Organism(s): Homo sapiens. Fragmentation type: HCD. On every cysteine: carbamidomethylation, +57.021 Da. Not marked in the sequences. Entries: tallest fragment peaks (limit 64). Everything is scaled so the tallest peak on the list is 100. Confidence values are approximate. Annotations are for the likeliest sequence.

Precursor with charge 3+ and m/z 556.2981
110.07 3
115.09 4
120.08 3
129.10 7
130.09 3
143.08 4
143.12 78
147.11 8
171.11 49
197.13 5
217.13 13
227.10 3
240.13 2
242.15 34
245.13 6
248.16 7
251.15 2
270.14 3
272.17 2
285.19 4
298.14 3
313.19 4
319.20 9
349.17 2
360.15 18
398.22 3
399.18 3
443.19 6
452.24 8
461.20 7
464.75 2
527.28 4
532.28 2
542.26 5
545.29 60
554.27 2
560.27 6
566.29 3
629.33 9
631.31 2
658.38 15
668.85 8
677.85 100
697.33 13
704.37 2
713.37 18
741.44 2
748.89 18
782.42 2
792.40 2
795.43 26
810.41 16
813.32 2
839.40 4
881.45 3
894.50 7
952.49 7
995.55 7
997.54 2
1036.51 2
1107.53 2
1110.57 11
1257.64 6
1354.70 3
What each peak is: 147.11 y1, 248.16 y2, 319.20 y3, 545.29 y5, 658.38 y6, 795.43 y7, 398.22 y7(2+), 894.50 y8, 995.55 y9, 1110.57 y10, 1257.64 y11, 629.33 y11(2+), 1354.70 y12, 677.85 y12(2+), 713.37 y13(2+), 748.89 y14(2+), 171.11 b2, 242.15 b3, 313.19 b4, 129.10 y1-H2O, 130.09 y1-NH3, 527.28 y5-H2O, 668.85 y12-H2O(2+), 704.37 y13-H2O(2+), 143.12 a2, 285.19 a4, 115.09 internal AA-CO, 143.08 internal AA, 217.13 internal PF-CO, 227.10 internal PE, 240.13 internal AAP, 245.13 internal PF, 251.15 internal HI, 298.14 internal PEA, 360.15 internal PFD, 399.18 internal PEAT, 461.20 internal PFDT, 560.27 internal PFDTV, 697.33 internal PFDTVH, 110.07 H immonium, 120.08 F immonium
Proposed peptides:
#1 AVAAPFDTVHIPEATK	0.99
Modifications: none
Error: -0.1 ppm
Intensity explained: 87%
Bond coverage: 13 of 15
Measured neutral mass: 1665.872 Da
Order not fixed by the main ion series: A1-V2, P12-E13